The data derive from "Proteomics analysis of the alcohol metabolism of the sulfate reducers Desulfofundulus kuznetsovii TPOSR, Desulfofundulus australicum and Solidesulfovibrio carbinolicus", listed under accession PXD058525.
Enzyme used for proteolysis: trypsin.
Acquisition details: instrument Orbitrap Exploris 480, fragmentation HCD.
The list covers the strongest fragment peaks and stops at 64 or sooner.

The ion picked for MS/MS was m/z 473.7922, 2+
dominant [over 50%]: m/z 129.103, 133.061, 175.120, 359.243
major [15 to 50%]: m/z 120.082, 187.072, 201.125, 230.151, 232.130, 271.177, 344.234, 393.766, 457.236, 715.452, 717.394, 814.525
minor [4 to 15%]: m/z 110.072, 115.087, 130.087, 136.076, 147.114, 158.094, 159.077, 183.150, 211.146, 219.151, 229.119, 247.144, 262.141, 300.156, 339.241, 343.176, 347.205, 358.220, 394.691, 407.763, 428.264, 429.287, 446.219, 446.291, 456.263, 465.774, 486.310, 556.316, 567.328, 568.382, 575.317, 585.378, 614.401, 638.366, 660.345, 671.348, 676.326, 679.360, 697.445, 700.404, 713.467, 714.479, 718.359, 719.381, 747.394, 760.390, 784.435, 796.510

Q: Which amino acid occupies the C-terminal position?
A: It is asparagine (N).

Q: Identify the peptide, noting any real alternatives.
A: TKKPIFVN (very likely, 90%)

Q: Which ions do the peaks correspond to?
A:
mz,ion
120.082,imm F
133.061,y1
219.151,b4-H2O^2+
230.151,b2
232.130,y2
339.241,internal KPI
407.763,b7^2+
486.310,internal KPIF
568.382,b5
697.445,b6-H2O
700.404,y6-NH3
715.452,b6
796.510,b7-H2O
814.525,b7

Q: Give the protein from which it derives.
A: Acyl-CoA synthetase (C3Y92_09500, A0A4P6HLJ4, Solidesulfovibrio carbinolicus), residues 406 to 413.

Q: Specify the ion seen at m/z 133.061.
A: Identity of m/z 133.061: y1 - the last residue (N), charge 1+.

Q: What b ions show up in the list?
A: b2, b5, b6 and b7.